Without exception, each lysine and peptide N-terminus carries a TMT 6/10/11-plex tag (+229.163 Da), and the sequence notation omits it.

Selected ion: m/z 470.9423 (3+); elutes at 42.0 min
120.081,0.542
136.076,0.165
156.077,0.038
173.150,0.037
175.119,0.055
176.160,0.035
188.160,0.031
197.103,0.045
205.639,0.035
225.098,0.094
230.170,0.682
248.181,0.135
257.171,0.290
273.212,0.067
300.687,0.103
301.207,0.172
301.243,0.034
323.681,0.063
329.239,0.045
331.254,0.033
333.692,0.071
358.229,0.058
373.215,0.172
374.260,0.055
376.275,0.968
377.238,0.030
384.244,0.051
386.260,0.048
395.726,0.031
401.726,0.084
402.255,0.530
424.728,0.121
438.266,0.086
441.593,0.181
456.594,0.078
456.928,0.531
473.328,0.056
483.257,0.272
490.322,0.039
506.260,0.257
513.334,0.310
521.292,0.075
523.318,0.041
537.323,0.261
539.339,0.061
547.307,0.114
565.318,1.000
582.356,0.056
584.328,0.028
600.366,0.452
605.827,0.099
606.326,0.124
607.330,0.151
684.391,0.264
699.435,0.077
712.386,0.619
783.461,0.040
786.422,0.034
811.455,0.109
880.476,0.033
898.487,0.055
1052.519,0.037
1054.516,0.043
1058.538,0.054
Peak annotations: 120.081 is imm. F; 136.076 is imm. Y; 197.103 is int(SH-CO); 225.098 is int(SH); 230.170 is whole tag; 257.171 is y2^2; 273.212 is a1; 300.687 is y3^2; 301.207 is b1; 374.260 is a2; 376.275 is y1; 384.244 is b2-H2O; 402.255 is b2; 513.334 is y2; 537.323 is a3; 547.307 is b3-H2O; 565.318 is b3; 582.356 is y3-H2O; 600.366 is y3; 684.391 is a4; 699.435 is y4; 712.386 is b4; 783.461 is a5; 811.455 is b5; 880.476 is b6-H2O; 898.487 is b6
Call: ATYFVSHK - secure, 99%
Modified residues: only the fixed ones | Elemental formula: C61[13C]8H105N13[15N]2O16 | Mass error: -1.6 ppm | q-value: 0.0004 | Protein match: RE22242p (serp, Q86P23) | Location: 236-243 | Taxon: Drosophila melanogaster | Residues the ladder does not order: none

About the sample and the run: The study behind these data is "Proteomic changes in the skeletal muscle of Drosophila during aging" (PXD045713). The sample was taken from Drosophila melanogaster. Sample details: run type: fraction series; strain: w1118; material: thorax (skeletal muscle), male; mixed conditions: age 1 week and 8 weeks; fraction: 8. Proteins were digested with trypsin. Fragmentation: HCD; instrument: Orbitrap Fusion.